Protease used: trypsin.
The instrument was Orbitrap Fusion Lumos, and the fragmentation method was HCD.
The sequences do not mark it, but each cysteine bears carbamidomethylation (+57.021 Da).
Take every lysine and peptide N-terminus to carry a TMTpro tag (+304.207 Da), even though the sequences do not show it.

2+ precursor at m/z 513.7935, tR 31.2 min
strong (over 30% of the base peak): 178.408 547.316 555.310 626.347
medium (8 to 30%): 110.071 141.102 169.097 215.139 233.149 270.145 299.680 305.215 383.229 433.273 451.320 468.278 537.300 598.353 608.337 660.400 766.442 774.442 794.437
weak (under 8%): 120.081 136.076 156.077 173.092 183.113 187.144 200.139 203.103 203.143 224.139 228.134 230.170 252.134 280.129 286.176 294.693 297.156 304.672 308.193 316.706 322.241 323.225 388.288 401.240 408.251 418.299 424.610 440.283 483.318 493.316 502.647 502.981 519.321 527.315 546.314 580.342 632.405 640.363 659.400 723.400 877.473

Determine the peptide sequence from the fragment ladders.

For the precursor at m/z 513.7935 in charge state 2+, the neutral mass is 1025.572 Da.

Reading from the N-terminal end, the b series starts at a proton (1.007):
b1 468.278: +467.271 = Y with the terminal +304.21
b2 555.310: +87.032 = S
b3 626.347: +71.037 = A
b4 723.400: +97.053 = P
b5 794.437: +71.037 = A
Final b -> MH+ less water: 214.13 = a mass that would fit L/I + T

From these steps alone: YSAPA{214.13}.

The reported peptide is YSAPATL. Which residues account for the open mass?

214.13 Da is TL, whose residues add up to 214.132.
Its calculated mass is 1025.572 Da, and the precursor gives 1025.572.

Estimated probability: 95%
Labelled peaks:
b3: 626.347
b2: 555.310
b5: 794.437
y2: 233.149
a3: 598.353
b1: 468.278
b3-H2O: 608.337
cleaved tag: 305.215
int(PAT): 270.145
y4-H2O: 383.229
a5: 766.442
y2-H2O: 215.139
b2-H2O: 537.300
int(AP): 169.097
int(AP-CO): 141.102
y3-H2O: 286.176
a1: 440.283
int(PAT-H2O): 252.134
b4: 723.400
Imm-Y: 136.076
y4: 401.240
int(AT): 173.092
b6-H2O: 877.473
a2: 527.315